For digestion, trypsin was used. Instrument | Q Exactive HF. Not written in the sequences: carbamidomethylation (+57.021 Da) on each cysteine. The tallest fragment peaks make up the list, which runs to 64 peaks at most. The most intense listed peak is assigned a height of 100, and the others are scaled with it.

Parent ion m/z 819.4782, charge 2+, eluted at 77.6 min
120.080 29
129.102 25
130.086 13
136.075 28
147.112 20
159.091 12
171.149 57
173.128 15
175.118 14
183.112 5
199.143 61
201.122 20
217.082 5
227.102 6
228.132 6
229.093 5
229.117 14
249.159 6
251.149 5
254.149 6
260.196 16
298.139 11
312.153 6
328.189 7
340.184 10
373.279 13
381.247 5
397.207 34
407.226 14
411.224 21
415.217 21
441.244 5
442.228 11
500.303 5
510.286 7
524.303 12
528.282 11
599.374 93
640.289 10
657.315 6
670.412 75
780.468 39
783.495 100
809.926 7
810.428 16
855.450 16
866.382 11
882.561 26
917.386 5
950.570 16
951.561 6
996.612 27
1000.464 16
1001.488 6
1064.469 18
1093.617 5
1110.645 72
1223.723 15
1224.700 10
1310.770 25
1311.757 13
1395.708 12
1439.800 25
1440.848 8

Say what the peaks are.
129.102 y(1)-H2O; 130.086 y(1)-NH3; 147.112 y(1); 171.149 a(2); 173.128 internal SI-CO; 183.112 internal SI-H2O; 199.143 b(2); 201.122 internal SI; 217.082 internal ES; 227.102 internal PE; 228.132 internal IN; 229.093 internal NN; 229.117 internal VE; 260.196 y(2); 298.139 internal APE; 328.189 b(3); 340.184 internal PEI; 373.279 y(3); 381.247 internal VIAP; 397.207 b(4)-H2O; 411.224 internal IAPE; 415.217 b(4); 441.244 internal INNV; 510.286 b(5)-H2O; 599.374 y(5); 670.412 y(6); 783.495 y(7); 855.450 b(8); 882.561 y(8); 996.612 y(9); 1093.617 y(10)-NH3; 1110.645 y(10); 1223.723 y(11); 1310.770 y(12); 1439.800 y(13)

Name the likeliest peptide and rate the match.
VVESINNVIAPEILK (99%)

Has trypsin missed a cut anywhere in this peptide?
No site was missed.

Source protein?
Enolase (A0A7M7H5E7), residues 66 to 80.

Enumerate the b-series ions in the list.
b2, b3, b4 and b8.